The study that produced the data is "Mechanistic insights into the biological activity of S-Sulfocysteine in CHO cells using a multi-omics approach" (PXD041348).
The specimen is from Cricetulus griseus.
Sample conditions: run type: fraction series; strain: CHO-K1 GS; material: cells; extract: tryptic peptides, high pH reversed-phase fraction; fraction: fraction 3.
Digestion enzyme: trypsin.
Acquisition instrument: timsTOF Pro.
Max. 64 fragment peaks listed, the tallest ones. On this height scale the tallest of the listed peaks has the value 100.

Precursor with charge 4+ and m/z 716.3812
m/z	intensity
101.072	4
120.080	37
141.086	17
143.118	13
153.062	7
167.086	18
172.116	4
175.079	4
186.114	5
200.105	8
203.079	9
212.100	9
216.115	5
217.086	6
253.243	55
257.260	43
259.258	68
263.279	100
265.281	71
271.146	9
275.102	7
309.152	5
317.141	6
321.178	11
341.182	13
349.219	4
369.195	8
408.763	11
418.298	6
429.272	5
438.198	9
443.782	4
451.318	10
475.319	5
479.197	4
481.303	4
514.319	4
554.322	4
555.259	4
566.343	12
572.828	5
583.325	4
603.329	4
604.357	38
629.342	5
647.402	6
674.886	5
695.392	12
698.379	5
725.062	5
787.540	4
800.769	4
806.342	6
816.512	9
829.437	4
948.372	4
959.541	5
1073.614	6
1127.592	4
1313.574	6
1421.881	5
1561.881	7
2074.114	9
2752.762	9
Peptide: [TMTpro]-AVEIVAQEMMTDLPSTFEDK[TMTpro]
ID confidence: strong
Molecular formula: C113[13C]14H206N24[15N]4O41S2
Error: +9.4 ppm
Backbone bonds with an ion: 7 of 19
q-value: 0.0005
Protein match: Sterol carrier protein 2 (Scp2, G3GW11)
Protein positions: 251-270
Protein's organism: Cricetulus griseus
Precursor neutral mass: 2861.496 Da
Fragment annotation:
101.072	4	imm Q
120.080	37	imm F
141.086	17	?
143.118	13	?
153.062	7	?
167.086	18	?
172.116	4	?
175.079	4	?
186.114	5	?
200.105	8	?
203.079	9	?
212.100	9	?
216.115	5	?
217.086	6	?
253.243	55	?
257.260	43	?
259.258	68	?
263.279	100	?
265.281	71	?
271.146	9	?
275.102	7	?
309.152	5	?
317.141	6	?
321.178	11	?
341.182	13	?
349.219	4	?
369.195	8	?
408.763	11	?
418.298	6	?
429.272	5	?
438.198	9	?
443.782	4	?
451.318	10	y1
475.319	5	b2
479.197	4	?
481.303	4	?
514.319	4	?
554.322	4	?
555.259	4	?
566.343	12	y2
572.828	5	?
583.325	4	?
603.329	4	?
604.357	38	b3
629.342	5	?
647.402	6	?
674.886	5	?
695.392	12	y3
698.379	5	?
725.062	5	?
787.540	4	?
800.769	4	?
806.342	6	?
816.512	9	b5
829.437	4	?
948.372	4	?
959.541	5	?
1073.614	6	?
1127.592	4	y7
1313.574	6	?
1421.881	5	?
1561.881	7	?
2074.114	9	?
2752.762	9	?